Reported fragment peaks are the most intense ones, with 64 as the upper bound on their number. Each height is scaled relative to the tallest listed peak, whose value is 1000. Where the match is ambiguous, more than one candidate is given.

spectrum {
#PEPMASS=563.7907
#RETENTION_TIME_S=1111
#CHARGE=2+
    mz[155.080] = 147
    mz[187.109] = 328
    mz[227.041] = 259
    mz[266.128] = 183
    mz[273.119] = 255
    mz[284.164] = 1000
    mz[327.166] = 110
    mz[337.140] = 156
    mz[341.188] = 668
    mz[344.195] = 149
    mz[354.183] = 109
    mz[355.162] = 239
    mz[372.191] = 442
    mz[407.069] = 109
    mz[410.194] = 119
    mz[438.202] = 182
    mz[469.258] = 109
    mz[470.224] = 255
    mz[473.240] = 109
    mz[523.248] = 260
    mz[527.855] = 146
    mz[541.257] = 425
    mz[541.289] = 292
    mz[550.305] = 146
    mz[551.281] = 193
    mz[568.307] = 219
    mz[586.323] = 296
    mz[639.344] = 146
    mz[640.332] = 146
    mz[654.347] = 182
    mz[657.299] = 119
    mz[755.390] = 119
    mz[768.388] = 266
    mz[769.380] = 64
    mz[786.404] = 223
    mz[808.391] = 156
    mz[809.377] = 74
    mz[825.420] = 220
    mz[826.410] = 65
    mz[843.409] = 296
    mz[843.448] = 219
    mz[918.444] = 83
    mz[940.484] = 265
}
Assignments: y2+ = 187.109 | y3+ = 284.164 | y4+ = 341.188 | y5+ = 470.224 | y6+ = 541.257 | y7+ = 654.347 | y8+ = 755.390 | b3+ = 273.119 | b4+ = 372.191 | b5+ = 473.240 | b6+ = 586.323 | b8+ = 786.404 | b9+ = 843.409 | b10+ = 940.484 | y6-H2O+ = 523.248 | b4-H2O+ = 354.183 | b4-NH3+ = 355.162 | b6-H2O+ = 568.307 | b7-H2O+ = 639.344 | b7-NH3+ = 640.332 | b8-H2O+ = 768.388 | b8-NH3+ = 769.380 | b9-H2O+ = 825.420 | b9-NH3+ = 826.410 | a4+ = 344.195
Call: TGNVTLAEGPPA (almost certain, 99%)
Formula: C48H79N13O18
Matched intensity: 71%
Bonds covered: 8 of 11
Measured neutral mass: 1125.567 Da

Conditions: The sample: organism: Mycobacterium bovis BCG; medium: Sauton medium; extract: SDS-PAGE gel band, in-gel trypsin digest. The sample was digested using trypsin. Mass spectrometer used: TripleTOF 5600.